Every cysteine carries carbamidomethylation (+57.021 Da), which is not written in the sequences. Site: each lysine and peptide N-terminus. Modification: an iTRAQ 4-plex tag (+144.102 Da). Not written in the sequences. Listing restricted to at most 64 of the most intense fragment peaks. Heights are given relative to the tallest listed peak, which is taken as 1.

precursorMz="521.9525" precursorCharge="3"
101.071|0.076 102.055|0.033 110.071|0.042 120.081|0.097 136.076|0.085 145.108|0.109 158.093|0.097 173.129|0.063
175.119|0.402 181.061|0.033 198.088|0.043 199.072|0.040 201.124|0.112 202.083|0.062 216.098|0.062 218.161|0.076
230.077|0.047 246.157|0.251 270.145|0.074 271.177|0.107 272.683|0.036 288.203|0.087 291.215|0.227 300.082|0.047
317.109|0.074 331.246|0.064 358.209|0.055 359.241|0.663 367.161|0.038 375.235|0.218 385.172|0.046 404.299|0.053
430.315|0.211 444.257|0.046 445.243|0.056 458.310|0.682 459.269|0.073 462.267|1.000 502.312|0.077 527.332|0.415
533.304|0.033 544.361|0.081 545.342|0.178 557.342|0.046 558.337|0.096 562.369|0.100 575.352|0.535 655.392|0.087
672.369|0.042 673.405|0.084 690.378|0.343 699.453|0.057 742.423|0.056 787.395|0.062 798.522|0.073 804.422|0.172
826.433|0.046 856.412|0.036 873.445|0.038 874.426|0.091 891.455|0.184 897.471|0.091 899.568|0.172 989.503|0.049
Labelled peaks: y1 = 175.119; y2 = 288.203; y3 = 375.235; y4 = 462.267; y5 = 575.352; y6 = 690.378; y7 = 804.422; y8 = 891.455; b1 = 246.157; b2 = 359.241; b3 = 458.310; b4 = 545.342; b5 = 673.405; b8 = 989.503; y1-17 = 158.093; y2-17 = 271.177; y3-17 = 358.209; y4-18 = 444.257; y4-17 = 445.243; y5-18 = 557.342; y6-18 = 672.369; y7-17 = 787.395; y8-18 = 873.445; y8-17 = 874.426; b4-18 = 527.332; b5-18 = 655.392; b6-18 = 742.423; a1 = 218.161; a2 = 331.246; a3 = 430.315; internal LS-28 = 173.129; internal SQ-18 = 198.088; internal LS = 201.124; internal SN = 202.083; internal SQ = 216.098; internal ND = 230.077; internal SND = 317.109; imm(Q) = 101.071; intact tag = 145.108
Leading candidate: TLVSQSNDLSSLR (near certain, 99%)
Modifications: only the fixed ones | Elemental formula: C62[13C]3H114N19[15N]O24 | Precursor error: -1.9 ppm | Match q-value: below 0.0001 | Species: Mus musculus | Measured neutral mass: 1562.836 Da | Order not shown by the fragments: none

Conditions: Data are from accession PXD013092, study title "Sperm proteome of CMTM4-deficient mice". The material is from Mus musculus. The sample: material: sperm; itraq mix: Cmtm4 knockout and wild type. Digestion: trypsin. Data acquired on Q Exactive.